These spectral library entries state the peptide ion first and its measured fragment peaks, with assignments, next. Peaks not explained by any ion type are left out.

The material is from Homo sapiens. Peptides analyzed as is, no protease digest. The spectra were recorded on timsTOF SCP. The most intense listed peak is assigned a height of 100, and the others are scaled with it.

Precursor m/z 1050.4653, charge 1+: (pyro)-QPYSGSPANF
232.093 1.8 int SGS;
256.129 1.5 int SPA;
280.128 4.9 y2;
283.142 7.4 int PAN;
344.166 2.9 a3;
372.165 8.4 b3;
431.194 17.1 a4;
448.222 100.0 y4;
459.191 11.6 b4;
498.199 16.0 b5-H2O;
516.210 5.3 b5;
518.225 4.7 y5-NH3;
535.249 15.4 y5;
574.264 2.7 y6-H2O;
575.246 22.8 y6-NH3;
585.231 34.9 b6-H2O;
592.271 3.7 y6;
603.244 49.0 b6;
662.279 16.4 y7-NH3;
679.308 7.7 y7;
682.286 13.5 b7-H2O;
700.295 6.6 b7;
753.317 11.5 b8-H2O;
771.338 26.5 b8;
842.372 6.7 y8;
867.370 1.8 b9-H2O;
868.357 3.4 b9-NH3;
885.380 7.1 b9;
1032.430 14.6 parent-H2O
Chance of being right: 99%

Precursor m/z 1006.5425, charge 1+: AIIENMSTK
333.122 7.9 int NMS;
357.182 12.4 int IEN;
466.234 34.9 y4;
541.299 18.9 b5;
580.278 75.4 y5;
672.344 25.7 b6;
691.303 10.7 y6-H2O;
709.321 30.6 y6;
822.402 36.3 y7;
842.411 14.9 b8-H2O;
988.510 100.0 parent-H2O
Chance of being right: 99%

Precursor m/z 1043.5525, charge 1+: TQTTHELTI
380.197 3.9 int HEL;
469.205 7.0 int TTHE;
481.241 7.6 int THEL;
541.276 19.1 a5;
551.257 8.1 b5-H2O;
569.267 35.6 b5;
612.335 46.2 y5;
670.319 11.2 a6;
680.303 12.5 b6-H2O;
698.310 100.0 b6;
713.391 7.2 y6;
783.405 4.8 a7;
793.389 6.3 b7-H2O;
811.399 65.8 b7;
814.435 9.0 y7;
894.437 22.5 b8-H2O;
912.452 26.2 b8;
942.511 2.7 y8;
1025.543 10.8 parent-H2O
Chance of being right: 99%